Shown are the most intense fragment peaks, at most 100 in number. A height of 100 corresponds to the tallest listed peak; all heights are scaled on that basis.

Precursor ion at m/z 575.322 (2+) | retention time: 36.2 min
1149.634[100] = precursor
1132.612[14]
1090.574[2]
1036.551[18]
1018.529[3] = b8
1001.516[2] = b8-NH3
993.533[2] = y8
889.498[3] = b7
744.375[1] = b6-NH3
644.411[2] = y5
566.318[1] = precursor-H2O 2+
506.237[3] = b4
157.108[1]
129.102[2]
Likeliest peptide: RYADRVKEL, highly likely, 90%
Mods: none
Matched intensity: 76%
Bonds covered: 4 of 8
Measured neutral mass: 1148.629 Da

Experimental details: Species: Homo sapiens. Experimental condition: extract: MHC class I immunoprecipitated peptides. No enzymatic digestion preceded the measurement of these peptides. Instrument: orbitrap.